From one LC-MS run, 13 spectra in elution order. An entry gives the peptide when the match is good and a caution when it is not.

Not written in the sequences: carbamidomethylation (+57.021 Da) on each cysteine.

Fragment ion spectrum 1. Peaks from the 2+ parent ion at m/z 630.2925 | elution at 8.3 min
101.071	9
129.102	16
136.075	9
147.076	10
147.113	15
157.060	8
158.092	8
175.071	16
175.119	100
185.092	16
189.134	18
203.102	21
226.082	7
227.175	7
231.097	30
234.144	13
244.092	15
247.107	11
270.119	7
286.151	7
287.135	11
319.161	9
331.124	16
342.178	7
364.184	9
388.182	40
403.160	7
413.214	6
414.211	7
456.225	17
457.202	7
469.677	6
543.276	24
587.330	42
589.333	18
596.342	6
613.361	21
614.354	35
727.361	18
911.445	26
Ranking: {"SSSSPSPSPPSDK": "fairly confident"}
Peaks accounted for: 129.102 (y1-18), 147.076 (a2), 147.113 (y1), 157.060 (b2-18), 175.071 (b2), 244.092 (b3-18), 331.124 (b4-18), 364.184 (y7^2), 456.225 (y9^2), 543.276 (y5), 727.361 (y7), 911.445 (y9)

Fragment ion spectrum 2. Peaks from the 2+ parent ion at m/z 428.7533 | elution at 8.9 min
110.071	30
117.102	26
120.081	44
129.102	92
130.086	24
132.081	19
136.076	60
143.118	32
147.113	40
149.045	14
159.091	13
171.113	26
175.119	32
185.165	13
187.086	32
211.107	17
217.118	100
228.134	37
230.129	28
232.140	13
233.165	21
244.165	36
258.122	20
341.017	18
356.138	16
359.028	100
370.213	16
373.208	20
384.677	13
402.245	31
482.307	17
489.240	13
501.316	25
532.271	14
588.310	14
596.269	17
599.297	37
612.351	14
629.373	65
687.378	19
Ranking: {"VQQVAVGR": "confident"}
Peaks accounted for: 175.119 (y1), 211.107 (b2-17), 228.134 (b2), 232.140 (y2), 402.245 (y4), 501.316 (y5), 612.351 (y6-17), 629.373 (y6)

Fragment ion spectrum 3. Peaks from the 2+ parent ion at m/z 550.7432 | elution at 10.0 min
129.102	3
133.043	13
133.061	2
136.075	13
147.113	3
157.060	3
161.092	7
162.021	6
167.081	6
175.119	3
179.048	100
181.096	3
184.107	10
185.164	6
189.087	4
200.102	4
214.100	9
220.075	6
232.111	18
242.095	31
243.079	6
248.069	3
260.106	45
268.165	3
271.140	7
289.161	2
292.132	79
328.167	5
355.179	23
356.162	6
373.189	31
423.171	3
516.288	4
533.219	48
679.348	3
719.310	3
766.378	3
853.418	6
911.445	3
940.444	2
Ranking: {"CSSSYLNNR": "fairly confident"}
Peaks accounted for: 133.043 (a1), 136.075 (immonium Y), 175.119 (y1), 220.075 (a2), 248.069 (b2), 289.161 (y2), 516.288 (y4), 679.348 (y5), 766.378 (y6), 853.418 (y7), 940.444 (y8)

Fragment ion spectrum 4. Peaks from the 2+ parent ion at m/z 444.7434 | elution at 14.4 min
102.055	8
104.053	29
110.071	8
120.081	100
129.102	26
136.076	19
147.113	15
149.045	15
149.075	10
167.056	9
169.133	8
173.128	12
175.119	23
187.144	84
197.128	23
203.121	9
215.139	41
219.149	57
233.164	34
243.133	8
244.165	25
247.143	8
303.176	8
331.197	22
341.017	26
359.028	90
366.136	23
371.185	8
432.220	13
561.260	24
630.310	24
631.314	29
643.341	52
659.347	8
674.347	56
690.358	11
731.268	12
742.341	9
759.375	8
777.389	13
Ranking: {"TLIEEAGR": "confident"}
Peaks accounted for: 102.055 (immonium E), 175.119 (y1), 187.144 (a2), 197.128 (b2-18), 215.139 (b2), 303.176 (y3), 432.220 (y4), 561.260 (y5), 674.347 (y6)

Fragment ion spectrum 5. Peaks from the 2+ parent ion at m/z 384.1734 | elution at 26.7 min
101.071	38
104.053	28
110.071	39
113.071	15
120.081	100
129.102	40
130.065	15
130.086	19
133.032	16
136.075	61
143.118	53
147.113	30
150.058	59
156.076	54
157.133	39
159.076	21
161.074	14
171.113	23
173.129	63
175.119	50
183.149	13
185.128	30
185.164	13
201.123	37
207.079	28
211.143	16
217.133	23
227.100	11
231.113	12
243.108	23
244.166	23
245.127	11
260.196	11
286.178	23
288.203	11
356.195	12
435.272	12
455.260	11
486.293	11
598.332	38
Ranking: unidentified

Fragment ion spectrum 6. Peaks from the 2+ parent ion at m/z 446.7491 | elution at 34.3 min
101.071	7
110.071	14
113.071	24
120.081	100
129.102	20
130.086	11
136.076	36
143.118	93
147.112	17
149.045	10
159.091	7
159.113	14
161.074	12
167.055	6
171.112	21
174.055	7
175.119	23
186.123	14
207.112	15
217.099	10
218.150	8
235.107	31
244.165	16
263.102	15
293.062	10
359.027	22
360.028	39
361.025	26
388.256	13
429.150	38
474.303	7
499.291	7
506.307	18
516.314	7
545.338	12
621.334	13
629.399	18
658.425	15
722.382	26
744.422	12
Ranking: {"FDLQGLAK isolated at M+1": "fairly confident"}
Peaks accounted for: 101.071 (immonium Q), 120.081 (immonium F), 129.102 (y1-18), 130.086 (y1-17), 147.112 (y1), 218.150 (y2), 235.107 (a2), 263.102 (b2), 388.256 (y4), 499.291 (y5-17), 516.314 (y5), 629.399 (y6), 744.422 (y7)

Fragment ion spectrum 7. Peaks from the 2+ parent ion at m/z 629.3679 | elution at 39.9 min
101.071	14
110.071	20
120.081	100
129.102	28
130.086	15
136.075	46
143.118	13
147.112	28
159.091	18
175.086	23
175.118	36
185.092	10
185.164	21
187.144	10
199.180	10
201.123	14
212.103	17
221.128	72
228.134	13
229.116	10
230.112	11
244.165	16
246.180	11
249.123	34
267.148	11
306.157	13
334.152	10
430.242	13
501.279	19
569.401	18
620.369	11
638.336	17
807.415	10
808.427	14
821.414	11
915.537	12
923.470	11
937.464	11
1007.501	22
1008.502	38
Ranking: {"QTITNMPILVK": "confident"}
Peaks accounted for: 101.071 (a1), 129.102 (y1-18), 130.086 (y1-17), 147.112 (y1), 212.103 (b2-18), 230.112 (b2), 246.180 (y2), 569.401 (y5), 915.537 (y8)

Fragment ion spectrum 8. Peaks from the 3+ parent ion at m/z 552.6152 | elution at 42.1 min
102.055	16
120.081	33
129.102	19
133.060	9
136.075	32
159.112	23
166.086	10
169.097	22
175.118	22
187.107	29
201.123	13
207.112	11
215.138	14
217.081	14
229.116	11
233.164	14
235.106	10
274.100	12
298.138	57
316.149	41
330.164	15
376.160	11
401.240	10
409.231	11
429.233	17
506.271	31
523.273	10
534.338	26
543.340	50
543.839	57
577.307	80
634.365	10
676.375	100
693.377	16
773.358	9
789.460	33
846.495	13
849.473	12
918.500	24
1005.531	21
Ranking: {"ASDLIFCGVGLNPHR": "fairly confident"}
Peaks accounted for: 120.081 (immonium F), 175.118 (y1), 274.100 (b3), 409.231 (y3), 523.273 (y4), 693.377 (y6), 849.473 (y8)

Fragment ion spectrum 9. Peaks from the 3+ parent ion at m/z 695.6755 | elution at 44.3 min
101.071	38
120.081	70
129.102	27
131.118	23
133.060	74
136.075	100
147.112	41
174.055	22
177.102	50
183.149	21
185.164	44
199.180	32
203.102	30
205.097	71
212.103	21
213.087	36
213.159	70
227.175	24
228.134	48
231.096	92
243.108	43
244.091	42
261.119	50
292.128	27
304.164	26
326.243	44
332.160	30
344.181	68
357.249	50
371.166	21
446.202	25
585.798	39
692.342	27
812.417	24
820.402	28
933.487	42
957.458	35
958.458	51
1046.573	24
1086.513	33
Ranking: {"IW(diox)NLGSPDPNFTLDAHQK": "tentative"}
Peaks accounted for: 101.071 (immonium Q), 120.081 (immonium F), 129.102 (y1-18), 147.112 (y1), 304.164 (a2), 332.160 (b2), 446.202 (b3), 585.798 (y10^2), 812.417 (y7), 820.402 (y15^2)

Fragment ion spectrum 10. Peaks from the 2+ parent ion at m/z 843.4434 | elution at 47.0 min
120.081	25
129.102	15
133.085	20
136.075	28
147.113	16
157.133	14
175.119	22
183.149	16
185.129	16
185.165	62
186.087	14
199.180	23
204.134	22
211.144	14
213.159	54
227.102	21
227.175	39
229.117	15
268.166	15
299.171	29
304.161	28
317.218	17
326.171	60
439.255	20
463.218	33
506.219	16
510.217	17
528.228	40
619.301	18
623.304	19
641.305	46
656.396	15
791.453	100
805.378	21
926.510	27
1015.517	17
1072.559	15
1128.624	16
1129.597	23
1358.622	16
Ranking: {"VIIDNGGPIWLSDER isolated at M+2": "confident"}
Peaks accounted for: 175.119 (y1), 185.165 (a2), 213.159 (b2), 268.166 (int GPI), 304.161 (y2), 506.219 (y4), 619.301 (y5), 805.378 (y6), 1015.517 (y8), 1072.559 (y9), 1358.622 (y12)

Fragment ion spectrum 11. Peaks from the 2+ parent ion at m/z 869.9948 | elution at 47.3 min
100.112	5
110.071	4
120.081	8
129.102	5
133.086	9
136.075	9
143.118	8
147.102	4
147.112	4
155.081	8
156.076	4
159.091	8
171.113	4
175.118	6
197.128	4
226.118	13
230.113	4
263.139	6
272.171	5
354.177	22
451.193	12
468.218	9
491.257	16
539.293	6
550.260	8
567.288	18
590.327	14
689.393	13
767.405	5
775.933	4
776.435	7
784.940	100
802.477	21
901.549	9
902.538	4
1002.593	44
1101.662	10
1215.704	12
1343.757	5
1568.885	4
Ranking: {"AVPGAQNVTVLVVGATSR": "confident"}
Peaks accounted for: 143.118 (a2), 155.081 (int PG), 171.113 (b2), 175.118 (y1), 197.128 (int VP), 226.118 (int PGA), 230.113 (int GAT), 354.177 (int PGAQ), 468.218 (int PGAQN), 491.257 (y5), 567.288 (int PGAQNV), 590.327 (y6), 689.393 (y7), 775.933 (y16-18^2), 776.435 (y16-17^2), 784.940 (y16^2), 802.477 (y8), 901.549 (y9), 1002.593 (y10), 1101.662 (y11), 1215.704 (y12), 1343.757 (y13), 1568.885 (y16)

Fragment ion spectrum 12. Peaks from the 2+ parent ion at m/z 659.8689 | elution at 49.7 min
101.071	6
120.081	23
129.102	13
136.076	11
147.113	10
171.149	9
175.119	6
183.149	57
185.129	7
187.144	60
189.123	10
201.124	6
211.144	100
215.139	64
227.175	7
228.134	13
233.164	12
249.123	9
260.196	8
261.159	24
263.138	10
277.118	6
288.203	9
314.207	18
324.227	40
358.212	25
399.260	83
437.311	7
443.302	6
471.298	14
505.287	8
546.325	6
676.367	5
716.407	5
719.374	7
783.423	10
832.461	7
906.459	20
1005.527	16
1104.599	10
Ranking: {"TLVVTEMVADIK": "confident"}
Peaks accounted for: 129.102 (y1-18), 147.113 (y1), 187.144 (a2), 215.139 (b2), 260.196 (y2), 314.207 (b3), 676.367 (y6), 906.459 (y8), 1005.527 (y9), 1104.599 (y10)

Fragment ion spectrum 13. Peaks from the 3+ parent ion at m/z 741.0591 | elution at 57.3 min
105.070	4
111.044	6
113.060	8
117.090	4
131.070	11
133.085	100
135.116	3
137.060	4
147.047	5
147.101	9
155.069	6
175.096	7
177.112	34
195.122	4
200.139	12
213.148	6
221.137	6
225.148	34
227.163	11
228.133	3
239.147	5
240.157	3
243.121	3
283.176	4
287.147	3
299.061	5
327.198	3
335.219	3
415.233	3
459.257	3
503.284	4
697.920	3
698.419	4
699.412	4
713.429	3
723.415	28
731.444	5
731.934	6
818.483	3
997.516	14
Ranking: unknown

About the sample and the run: Material from Arabidopsis thaliana was analysed. Digestion enzyme: trypsin. Instrument = LTQ; fragmentation = HCD.